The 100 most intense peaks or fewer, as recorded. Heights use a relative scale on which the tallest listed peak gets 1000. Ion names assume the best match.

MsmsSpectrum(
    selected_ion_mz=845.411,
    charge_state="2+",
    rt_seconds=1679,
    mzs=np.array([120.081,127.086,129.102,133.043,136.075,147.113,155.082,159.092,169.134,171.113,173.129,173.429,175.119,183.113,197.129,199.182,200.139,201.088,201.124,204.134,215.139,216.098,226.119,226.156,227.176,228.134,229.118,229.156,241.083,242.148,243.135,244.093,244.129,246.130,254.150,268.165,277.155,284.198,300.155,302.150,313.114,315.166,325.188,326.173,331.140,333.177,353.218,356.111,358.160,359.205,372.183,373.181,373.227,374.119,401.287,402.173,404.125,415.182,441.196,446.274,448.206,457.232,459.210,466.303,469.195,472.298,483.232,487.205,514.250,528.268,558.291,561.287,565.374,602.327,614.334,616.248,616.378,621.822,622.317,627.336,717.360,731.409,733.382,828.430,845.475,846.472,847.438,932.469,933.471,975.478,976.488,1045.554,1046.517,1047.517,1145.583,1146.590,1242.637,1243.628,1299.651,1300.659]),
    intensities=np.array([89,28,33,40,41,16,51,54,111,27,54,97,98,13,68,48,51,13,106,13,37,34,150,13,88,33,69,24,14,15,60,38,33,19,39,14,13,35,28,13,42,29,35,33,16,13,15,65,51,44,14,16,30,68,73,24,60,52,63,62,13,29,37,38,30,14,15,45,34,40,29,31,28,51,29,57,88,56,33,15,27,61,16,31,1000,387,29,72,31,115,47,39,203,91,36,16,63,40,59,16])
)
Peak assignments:
129.102 → y1-H2O
133.043 → imm. C(cam)
147.113 → y1
204.134 → y2
216.098 → a2
244.093 → b2
315.166 → y3-H2O
333.177 → y3
404.125 → b3
448.206 → y4
561.287 → y5
932.469 → y9
933.471 → y9 M+1
1045.554 → y10
Peptide call: NEC(+57.02)LQISGNLLDEGK
Est. probability: 90%
Explained intensity: 8%; Backbone bonds with an ion: 9 of 14; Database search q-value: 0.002; Cleavage: one end was not made by the enzyme; Residues whose order the peaks leave open: N1-E2, L4-Q5, S7-L10

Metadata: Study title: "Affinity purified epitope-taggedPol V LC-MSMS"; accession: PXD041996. Taxon: Arabidopsis thaliana. Protease used: trypsin. Tandem mass spectra were obtained on Q Exactive by means of HCD fragmentation.